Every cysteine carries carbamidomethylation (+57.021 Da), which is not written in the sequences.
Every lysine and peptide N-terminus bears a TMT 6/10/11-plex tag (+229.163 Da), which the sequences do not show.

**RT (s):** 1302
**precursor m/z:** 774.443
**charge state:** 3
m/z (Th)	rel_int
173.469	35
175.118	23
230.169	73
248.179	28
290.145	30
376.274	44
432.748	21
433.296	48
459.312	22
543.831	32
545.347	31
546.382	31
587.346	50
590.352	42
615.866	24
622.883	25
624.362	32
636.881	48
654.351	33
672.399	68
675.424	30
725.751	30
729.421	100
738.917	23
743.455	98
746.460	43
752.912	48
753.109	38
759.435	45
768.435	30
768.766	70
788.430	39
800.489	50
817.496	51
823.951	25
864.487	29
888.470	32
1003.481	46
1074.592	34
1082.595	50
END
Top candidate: QKELESVANPIMM[Oxidation]K
Estimated confidence: about even
Also possible: QKELESVANPIM[Oxidation]MK [about even]
The site of the modification is ambiguous.
From protein: Heat shock protein 70-like protein (CTHT_0007430, G0RYP6); Location: 595-608; Taxon: Chaetomium thermophilum
Fragment assignments under the best match:
- 230.17: intact tag
- 376.27: y1
- 432.75: y5++
- 459.31: y2-CH4SO
- 543.83: b5++
- 587.35: b6++
- 590.35: y3-CH4SO
- 636.88: b7++
- 654.35: y3
- 672.40: b8++
- 729.42: b9++
- 753.11: p-CH4SO+++
- 768.44: p-H2O+++
- 768.77: p-NH3+++
- 800.49: y5-CH4SO
- 864.49: y5

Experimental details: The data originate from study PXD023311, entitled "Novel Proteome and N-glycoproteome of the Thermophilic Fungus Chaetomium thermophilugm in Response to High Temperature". The material is from Thermochaetoides thermophila. Sample conditions: strain: CGMCC 3.17990; material: mycelium; medium: CCM medium; time: 3 days growth; temperature: 30, 50 and 55 °C mixed in one TMT set; fraction: 12. Enzyme used for proteolysis: trypsin. Instrument: Q Exactive Plus (fragmentation by HCD).